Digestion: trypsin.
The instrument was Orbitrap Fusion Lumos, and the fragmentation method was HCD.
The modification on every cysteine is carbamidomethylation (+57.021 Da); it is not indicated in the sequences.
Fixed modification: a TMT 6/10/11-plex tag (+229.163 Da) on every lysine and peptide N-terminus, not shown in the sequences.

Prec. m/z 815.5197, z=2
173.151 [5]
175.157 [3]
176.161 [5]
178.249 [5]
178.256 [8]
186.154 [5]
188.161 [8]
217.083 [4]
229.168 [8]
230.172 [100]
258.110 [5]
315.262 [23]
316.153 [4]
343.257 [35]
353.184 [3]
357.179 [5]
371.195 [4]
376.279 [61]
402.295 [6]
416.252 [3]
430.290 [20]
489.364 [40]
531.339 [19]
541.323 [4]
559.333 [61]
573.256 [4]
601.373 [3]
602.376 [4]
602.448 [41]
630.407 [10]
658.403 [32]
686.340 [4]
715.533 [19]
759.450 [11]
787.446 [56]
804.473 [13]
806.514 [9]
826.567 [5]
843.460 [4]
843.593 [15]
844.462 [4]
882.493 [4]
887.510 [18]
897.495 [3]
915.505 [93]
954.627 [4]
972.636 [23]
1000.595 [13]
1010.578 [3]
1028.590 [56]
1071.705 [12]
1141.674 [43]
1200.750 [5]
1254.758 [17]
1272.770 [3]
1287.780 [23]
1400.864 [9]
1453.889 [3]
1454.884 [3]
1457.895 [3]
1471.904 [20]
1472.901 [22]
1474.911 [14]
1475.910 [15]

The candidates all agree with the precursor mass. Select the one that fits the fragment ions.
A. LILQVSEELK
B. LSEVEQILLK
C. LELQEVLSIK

Select B (LSEVEQILLK). b and y ions matched in the spectrum: 6 for A, 18 for B and 6 for C.

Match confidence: 99%
Peak assignments: 376.279 (y1), 489.364 (y2), 602.448 (y3), 715.533 (y4), 843.593 (y5), 972.636 (y6), 1071.705 (y7), 1200.750 (y8), 1287.780 (y9), 343.257 (b1), 430.290 (b2), 559.333 (b3), 658.403 (b4), 787.446 (b5), 915.505 (b6), 1028.590 (b7), 1141.674 (b8), 1254.758 (b9), 826.567 (y5-NH3), 954.627 (y6-H2O), 541.323 (b3-H2O), 897.495 (b6-H2O), 1010.578 (b7-H2O), 315.262 (a1), 402.295 (a2), 531.339 (a3), 630.407 (a4), 759.450 (a5), 887.510 (a6), 1000.595 (a7), 806.514 (parent-H2O(2+)), 217.083 (internal-SE), 258.110 (internal-EQ), 316.153 (internal-SEV), 353.184 (internal-EQI-H2O), 357.179 (internal-VEQ), 371.195 (internal-EQI), 230.172 (tag ion)